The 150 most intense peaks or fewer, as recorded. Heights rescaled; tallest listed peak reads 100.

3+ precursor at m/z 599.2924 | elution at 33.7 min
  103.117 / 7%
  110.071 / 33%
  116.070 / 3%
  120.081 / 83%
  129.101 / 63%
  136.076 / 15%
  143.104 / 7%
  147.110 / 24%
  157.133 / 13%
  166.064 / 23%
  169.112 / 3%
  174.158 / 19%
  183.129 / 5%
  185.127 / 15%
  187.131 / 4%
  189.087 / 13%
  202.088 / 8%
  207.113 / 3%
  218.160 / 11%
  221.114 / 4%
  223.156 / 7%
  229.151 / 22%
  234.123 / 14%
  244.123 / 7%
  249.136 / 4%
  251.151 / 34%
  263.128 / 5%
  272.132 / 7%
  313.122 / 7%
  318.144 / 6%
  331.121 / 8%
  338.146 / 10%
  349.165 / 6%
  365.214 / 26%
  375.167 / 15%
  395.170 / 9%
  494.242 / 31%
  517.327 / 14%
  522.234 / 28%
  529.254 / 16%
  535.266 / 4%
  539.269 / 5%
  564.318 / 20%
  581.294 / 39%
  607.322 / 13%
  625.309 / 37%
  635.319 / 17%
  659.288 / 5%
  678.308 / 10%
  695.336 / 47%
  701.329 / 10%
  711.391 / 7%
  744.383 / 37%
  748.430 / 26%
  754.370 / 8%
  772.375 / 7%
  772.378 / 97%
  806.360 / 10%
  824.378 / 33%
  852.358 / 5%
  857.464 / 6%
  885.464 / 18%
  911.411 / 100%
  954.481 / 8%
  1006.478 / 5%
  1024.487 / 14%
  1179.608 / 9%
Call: IHPGYGFLSENSEFAK (confidence 99%)
PTMs: none | Molecular formula: C83H118N20O25 | Monoisotopic mass: 1794.8577 Da | Error: -1.3 ppm | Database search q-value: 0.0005
Ions assigned:
mz,ion
110.071,Imm-H
120.081,Imm-F
129.101,y1-H2O
136.076,Imm-Y
223.156,a2
251.151,b2
318.144,internal PGY
365.214,y3
375.167,internal PGYG
522.234,internal PGYGF
581.294,y5
625.309,b6
635.319,internal PGYGFL
678.308,y6-NH3
695.336,y6
744.383,a7
754.370,b7-H2O
772.378,b7
824.378,y7
857.464,a8
885.464,b8
911.411,y8
954.481,b9-H2O
1006.478,y9-H2O
1024.487,y9

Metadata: Digestion enzyme: trypsin.